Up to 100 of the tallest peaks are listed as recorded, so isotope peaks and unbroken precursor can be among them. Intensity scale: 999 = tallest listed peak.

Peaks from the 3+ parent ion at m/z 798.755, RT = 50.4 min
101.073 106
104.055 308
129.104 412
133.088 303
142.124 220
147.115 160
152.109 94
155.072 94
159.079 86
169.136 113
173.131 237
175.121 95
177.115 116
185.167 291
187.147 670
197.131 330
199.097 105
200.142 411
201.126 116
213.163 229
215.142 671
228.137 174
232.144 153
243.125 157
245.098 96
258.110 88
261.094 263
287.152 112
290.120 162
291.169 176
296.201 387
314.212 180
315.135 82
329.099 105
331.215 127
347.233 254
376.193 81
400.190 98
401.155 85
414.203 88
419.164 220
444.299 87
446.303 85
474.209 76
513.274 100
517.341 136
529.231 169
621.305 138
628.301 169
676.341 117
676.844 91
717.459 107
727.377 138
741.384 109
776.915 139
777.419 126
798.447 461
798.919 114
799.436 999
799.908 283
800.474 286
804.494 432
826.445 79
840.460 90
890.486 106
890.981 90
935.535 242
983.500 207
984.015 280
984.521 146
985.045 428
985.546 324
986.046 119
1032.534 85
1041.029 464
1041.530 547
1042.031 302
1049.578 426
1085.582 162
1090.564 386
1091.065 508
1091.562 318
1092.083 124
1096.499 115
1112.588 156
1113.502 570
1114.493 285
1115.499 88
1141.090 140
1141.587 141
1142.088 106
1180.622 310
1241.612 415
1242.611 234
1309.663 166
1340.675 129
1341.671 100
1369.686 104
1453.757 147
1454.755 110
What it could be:
* LTVDGEQVVLVKPTTYMNDSGK (0.99)
Modified residues: none
Intensity explained: 42%
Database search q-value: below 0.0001
Order not fixed by the main ion series: D4-E6, P13-D19, S20-G21
Interpreted peaks:
- Q immonium, 101.073
- M immonium, 104.055
- y1-H2O+, 129.104
- y1+, 147.115
- a2+, 187.147
- b2-H2O+, 197.131
- b2+, 215.142
- y3+, 291.169
- b3-H2O+, 296.201
- b3+, 314.212
- internal-GEQ, 315.135
- internal-GEQV, 414.203
- y11++, 621.305
- y13++, 727.377
- y14++, 776.915
- y14++ M+1, 777.419
- y15++, 826.445
- y16++, 890.486
- y16++ M+1, 890.981
- y19++, 1041.029
- y19++ M+1, 1041.530
- y19++ M+2, 1042.031
- y20++, 1090.564
- y20++ M+1, 1091.065
- y20++ M+2, 1091.562
- y10+, 1113.502
- y21++, 1141.090
- y21++ M+1, 1141.587
- y21++ M+2, 1142.088
- y11+, 1241.612
- y11+ M+1, 1242.611
- y12+, 1340.675
- y12+ M+1, 1341.671
- y13+, 1453.757
- y13+ M+1, 1454.755

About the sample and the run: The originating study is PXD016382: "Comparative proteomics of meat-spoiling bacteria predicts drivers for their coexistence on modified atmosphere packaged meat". Experimental condition: material: bacterial cells; medium: meat simulation medium; time: exponential growth phase. Protease for the digest: trypsin. Instrument = Q Exactive HF-X; fragmentation = HCD.